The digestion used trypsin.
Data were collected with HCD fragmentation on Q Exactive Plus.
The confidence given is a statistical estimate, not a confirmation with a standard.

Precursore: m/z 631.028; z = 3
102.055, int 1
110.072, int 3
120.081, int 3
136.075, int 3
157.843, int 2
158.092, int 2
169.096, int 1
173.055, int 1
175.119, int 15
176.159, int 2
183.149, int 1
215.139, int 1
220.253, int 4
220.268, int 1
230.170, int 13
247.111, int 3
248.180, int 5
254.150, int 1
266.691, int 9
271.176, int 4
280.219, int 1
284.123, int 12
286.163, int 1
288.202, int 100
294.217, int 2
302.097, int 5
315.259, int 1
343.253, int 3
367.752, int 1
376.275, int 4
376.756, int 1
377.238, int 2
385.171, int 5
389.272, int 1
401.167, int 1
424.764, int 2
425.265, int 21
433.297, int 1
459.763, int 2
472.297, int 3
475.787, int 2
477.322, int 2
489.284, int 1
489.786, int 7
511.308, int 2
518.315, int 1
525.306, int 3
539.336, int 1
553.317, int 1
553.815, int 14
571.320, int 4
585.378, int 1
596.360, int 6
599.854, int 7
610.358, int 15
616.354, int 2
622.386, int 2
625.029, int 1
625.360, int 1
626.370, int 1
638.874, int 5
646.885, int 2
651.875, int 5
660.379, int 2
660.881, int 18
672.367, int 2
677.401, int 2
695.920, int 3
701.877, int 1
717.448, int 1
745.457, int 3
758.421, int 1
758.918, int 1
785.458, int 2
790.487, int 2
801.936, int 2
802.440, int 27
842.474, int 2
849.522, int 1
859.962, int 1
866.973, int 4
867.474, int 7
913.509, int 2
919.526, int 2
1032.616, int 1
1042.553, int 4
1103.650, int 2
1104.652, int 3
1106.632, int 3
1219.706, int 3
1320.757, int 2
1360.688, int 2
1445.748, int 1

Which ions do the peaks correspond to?
y1 175.119, y2 288.202, y5 571.320, y5²⁺ 286.163, y6 672.367, y7 785.458, y8 842.474, y9 913.509, y10 1042.553, b1²⁺ 294.217, b2²⁺ 367.752, b3 849.522, b3²⁺ 425.265, b4²⁺ 489.786, b5²⁺ 525.306, b6 1106.632, b6²⁺ 553.815, b7 1219.706, b7²⁺ 610.358, b8 1320.757, b8²⁺ 660.881, b11²⁺ 802.440, y1-NH3 158.092, y2-NH3 271.176, b8-H2O²⁺ 651.875, p-H2O³⁺ 625.029, internal PA 169.096, internal IT 215.139, internal PAD 284.123, internal TPAD 385.171, immonium E 102.055, immonium F 120.081, cleaved tag 230.170, p-H2O³⁺ M+1 625.360

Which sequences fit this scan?
(tmt)-K(tmt)FDEAGITPADIR, 99%
Likely co-fragmented peptide: (tmt)-LELAETK(tmt)/2 at m/z 631.39, with y1 376.275, b2 472.297, y2 477.322, b3 585.378, y4 677.401, y5 790.487, y6 919.526